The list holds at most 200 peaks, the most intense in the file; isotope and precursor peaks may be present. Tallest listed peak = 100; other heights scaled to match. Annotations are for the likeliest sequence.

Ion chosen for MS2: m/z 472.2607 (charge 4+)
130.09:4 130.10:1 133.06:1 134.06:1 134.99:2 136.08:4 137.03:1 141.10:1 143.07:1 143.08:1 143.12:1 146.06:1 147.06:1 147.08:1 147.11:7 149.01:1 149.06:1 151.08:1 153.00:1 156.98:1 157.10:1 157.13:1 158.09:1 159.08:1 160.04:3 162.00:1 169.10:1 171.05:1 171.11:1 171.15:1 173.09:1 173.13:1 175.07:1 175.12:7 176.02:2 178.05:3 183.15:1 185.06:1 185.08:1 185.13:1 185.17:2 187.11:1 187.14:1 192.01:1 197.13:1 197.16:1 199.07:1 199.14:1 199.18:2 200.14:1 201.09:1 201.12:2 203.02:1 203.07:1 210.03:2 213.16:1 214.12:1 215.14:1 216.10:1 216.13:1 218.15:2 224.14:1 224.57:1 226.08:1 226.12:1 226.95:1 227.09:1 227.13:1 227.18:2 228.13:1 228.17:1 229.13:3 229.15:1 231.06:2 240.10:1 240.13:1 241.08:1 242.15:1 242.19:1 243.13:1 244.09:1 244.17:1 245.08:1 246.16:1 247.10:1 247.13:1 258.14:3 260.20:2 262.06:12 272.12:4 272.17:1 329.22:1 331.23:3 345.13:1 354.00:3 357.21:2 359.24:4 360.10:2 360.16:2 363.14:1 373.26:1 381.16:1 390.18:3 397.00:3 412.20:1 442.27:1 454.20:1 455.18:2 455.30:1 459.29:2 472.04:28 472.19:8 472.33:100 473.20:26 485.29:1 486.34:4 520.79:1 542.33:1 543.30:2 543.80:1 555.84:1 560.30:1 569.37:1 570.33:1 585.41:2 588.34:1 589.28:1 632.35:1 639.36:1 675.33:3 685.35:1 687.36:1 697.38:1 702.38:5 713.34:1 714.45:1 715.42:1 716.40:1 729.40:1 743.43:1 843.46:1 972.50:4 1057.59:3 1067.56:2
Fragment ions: 147.11 (y1); 218.15 (y2); 331.23 (y3); 459.29 (y4); 588.34 (y5); 702.38 (y6); 242.19 (b2); 329.22 (b3); 843.46 (b7); 972.50 (b8); 543.30 (b9++); 130.09 (y1-NH3); 200.14 (y2-H2O); 201.12 (y2-NH3); 442.27 (y4-NH3); 570.33 (y5-H2O); 685.35 (y6-NH3); 697.38 (b6-H2O); 1067.56 (b9-H2O)
Possible sequences:
  KLSKEEQELVNEQLAK - almost certain
Modifications: none
Matched intensity: 11%
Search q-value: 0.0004
Species: Saccharomyces cerevisiae
Residues the ladder does not order: K1-L2, K4-Q7

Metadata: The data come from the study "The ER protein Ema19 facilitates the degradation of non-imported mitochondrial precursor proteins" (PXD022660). Organisms in this study: Chlamydomonas reinhardtii and Saccharomyces cerevisiae. Proteolysis was carried out with trypsin. Measured on Q Exactive HF. Peaks come from MaxQuant's processed lists, in which most multiply charged fragments are given as 1+.